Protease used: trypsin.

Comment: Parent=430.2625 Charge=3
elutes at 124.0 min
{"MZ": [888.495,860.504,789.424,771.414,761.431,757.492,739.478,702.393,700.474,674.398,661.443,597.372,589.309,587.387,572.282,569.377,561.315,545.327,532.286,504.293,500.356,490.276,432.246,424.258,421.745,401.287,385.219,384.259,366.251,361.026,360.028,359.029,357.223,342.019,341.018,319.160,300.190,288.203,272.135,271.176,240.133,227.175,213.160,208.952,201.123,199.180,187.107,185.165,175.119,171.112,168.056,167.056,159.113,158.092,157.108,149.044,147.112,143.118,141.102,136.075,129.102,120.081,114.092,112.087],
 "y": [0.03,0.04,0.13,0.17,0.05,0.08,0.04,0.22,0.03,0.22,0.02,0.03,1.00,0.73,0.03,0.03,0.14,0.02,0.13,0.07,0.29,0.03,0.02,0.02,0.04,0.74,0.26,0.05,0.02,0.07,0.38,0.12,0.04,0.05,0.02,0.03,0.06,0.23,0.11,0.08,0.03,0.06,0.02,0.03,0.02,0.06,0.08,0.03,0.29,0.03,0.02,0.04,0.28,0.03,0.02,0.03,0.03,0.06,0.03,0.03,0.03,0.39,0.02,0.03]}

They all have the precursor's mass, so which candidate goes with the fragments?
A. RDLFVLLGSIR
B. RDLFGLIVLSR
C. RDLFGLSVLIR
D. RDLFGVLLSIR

C, RDLFGLSVLIR. Ion types: b and y; matched: 6 for A, 9 for B, 14 for C and 8 for D.

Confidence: 0.99
What each peak is: 112.087: imm R-NH3, 120.081: imm F, 143.118: internal-GL-CO, 157.108: y1-H2O+, 158.092: y1-NH3+, 159.113: internal-SV-CO, 171.112: internal-GL, 175.119: y1+, 185.165: internal-VL-CO, 187.107: internal-SV, 199.180: internal-LI-CO, 201.123: internal-LS, 213.160: internal-VL, 227.175: internal-LI, 271.176: y2-NH3+, 272.135: b2+, 288.203: y2+, 300.190: internal-LSV, 357.223: a3+, 384.259: y3-NH3+, 385.219: b3+, 401.287: y3+, 424.258: precursor-H2O+++, 500.356: y4+, 504.293: a4+, 532.286: b4+, 561.315: a5+, 569.377: y5-H2O+, 572.282: b5-NH3+, 587.387: y5+, 589.309: b5+, 674.398: a6+, 700.474: y6+, 702.393: b6+, 739.478: y7-H2O+, 757.492: y7+, 761.431: a7+, 771.414: b7-H2O+, 789.424: b7+, 860.504: a8+, 888.495: b8+